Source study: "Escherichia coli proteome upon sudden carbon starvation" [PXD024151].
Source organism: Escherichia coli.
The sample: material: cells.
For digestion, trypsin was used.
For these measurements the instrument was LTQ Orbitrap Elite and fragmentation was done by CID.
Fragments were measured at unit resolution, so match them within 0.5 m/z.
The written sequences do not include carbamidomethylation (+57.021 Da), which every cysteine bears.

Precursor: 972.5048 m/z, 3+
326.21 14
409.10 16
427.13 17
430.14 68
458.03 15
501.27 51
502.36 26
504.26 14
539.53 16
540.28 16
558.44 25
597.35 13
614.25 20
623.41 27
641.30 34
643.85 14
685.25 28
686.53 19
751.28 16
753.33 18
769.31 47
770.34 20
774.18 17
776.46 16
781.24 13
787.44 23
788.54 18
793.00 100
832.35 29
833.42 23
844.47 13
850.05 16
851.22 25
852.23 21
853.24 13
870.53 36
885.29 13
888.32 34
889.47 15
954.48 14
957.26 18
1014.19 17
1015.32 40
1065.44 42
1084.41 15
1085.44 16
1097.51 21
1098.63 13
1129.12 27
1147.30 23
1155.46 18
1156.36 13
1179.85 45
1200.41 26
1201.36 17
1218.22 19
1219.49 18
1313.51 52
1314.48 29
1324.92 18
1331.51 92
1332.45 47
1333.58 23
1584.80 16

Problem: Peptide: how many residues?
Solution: Residue count: 27.

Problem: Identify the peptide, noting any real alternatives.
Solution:
1. TLTELTQTSGDALPYQVHQFAIAPASR	0.99

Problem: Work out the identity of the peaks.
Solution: y4 (430.14), y5 (501.27), y6 (614.25), y7 (685.25), y8 (832.35), y10 (1097.51), y14 (1584.80), y14++ (793.00), y16++ (885.29), y20++ (1065.44), y21++ (1129.12), y21+++ (753.33), y22++ (1179.85), b8 (888.32), b11 (1147.30), b13 (1331.51), b4-H2O (427.13), b6-H2O (641.30), b7-H2O (769.31), b10-NH3 (1015.32), b12-H2O (1200.41), b13-H2O (1313.51), b7 or b15-H2O++ (787.44), b8 M+1 (889.47), y10 M+1 (1098.63), b12-H2O M+1 (1201.36), b13-H2O M+1 (1314.48), b13 M+1 (1332.45)